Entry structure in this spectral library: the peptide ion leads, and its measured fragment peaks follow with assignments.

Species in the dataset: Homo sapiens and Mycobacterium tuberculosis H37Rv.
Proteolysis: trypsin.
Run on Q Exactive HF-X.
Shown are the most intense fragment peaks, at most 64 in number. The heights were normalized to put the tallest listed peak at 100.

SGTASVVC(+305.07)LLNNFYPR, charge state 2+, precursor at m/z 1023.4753
110.07 ... 10
120.08 ... 33 [immonium F]
129.10 ... 26
136.08 ... 23 [immonium Y]
138.05 ... 7
143.12 ... 8
147.11 ... 9
155.08 ... 6
159.08 ... 12 [int(GT)]
159.09 ... 7
159.11 ... 8 [int(SV-CO)]
175.12 ... 27 [y1]
187.11 ... 13 [int(SV)]
200.10 ... 10
228.10 ... 40 [b3-H2O]
240.13 ... 14 [int(ASV-H2O)]
242.11 ... 6
244.16 ... 10
246.11 ... 37 [b3]
255.15 ... 12 [y2-NH3]
258.14 ... 7 [int(ASV)]
271.14 ... 10
272.17 ... 100 [y2]
297.12 ... 6
299.14 ... 40 [b4-H2O]
300.15 ... 8
317.14 ... 17 [b4]
340.16 ... 8
341.14 ... 9
341.18 ... 7
358.17 ... 7
368.16 ... 36
371.19 ... 9
386.17 ... 38 [b5-H2O]
396.19 ... 33
404.18 ... 19 [b5]
414.20 ... 11
435.23 ... 42 [y3]
439.23 ... 7
440.21 ... 10
457.24 ... 10
467.23 ... 57
475.25 ... 7 [a6]
485.23 ... 37 [b6-H2O]
503.25 ... 13 [b6]
566.29 ... 8
582.30 ... 23 [y4]
584.30 ... 12 [b7-H2O]
696.35 ... 31 [y5]
810.39 ... 76 [y6]
923.47 ... 66 [y7]
1036.56 ... 48 [y8]
1171.54 ... 6
1204.65 ... 6
1258.57 ... 16
1279.73 ... 6
1280.73 ... 10
1357.64 ... 12
1427.61 ... 10 [y9-NH3]
1444.64 ... 72 [y9]
1526.68 ... 9 [y10-NH3]
1543.70 ... 69 [y10]
1642.77 ... 16 [y11]
1729.81 ... 14 [y12]
P(correct): 90%